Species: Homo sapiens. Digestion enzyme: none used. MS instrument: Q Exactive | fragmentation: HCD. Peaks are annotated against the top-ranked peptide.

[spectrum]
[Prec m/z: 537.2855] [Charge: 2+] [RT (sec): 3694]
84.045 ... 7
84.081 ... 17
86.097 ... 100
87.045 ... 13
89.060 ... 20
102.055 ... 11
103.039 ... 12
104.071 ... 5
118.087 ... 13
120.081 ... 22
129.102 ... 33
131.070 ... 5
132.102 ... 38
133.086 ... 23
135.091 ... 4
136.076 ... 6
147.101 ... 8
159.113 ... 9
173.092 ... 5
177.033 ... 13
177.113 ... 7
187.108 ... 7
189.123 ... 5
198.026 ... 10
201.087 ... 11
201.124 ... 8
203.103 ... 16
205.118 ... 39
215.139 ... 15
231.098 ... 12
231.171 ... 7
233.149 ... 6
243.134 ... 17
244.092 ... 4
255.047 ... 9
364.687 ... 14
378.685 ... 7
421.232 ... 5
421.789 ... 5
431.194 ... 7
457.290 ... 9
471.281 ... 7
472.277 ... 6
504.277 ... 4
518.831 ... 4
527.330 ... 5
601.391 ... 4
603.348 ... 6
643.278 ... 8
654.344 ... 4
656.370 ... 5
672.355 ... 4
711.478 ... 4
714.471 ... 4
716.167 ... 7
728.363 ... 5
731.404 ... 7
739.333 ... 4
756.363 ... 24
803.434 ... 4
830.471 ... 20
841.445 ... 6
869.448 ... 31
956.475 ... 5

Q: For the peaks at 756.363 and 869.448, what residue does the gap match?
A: A gap of 113.085 fits leucine or isoleucine (L/I), residue mass 113.084.

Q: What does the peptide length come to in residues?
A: Number of residues: 9.

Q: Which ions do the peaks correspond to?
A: 84.045 -> imm E-H2O; 86.097 -> imm L/I; 102.055 -> imm E; 118.087 -> y1; 187.108 -> y2-H2O; 205.118 -> y2; 244.092 -> b2; 378.685 -> b6++; 643.278 -> b5; 728.363 -> a6; 739.333 -> b6-NH3; 756.363 -> b6; 830.471 -> y7; 869.448 -> b7; 956.475 -> b8

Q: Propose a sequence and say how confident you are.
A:
1. NEERNLLSV (99%)

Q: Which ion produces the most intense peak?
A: m/z 86.097 is assigned as imm L/I, that is, the immonium ion of leucine or isoleucine.

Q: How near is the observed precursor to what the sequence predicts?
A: Theoretical m/z 537.2829; mass error +4.8 ppm.

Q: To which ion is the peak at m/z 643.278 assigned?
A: mz=643.278; ion=b5; description=the first 5 residues (NEERN), charge 1+

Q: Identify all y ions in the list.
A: y1, y2 and y7.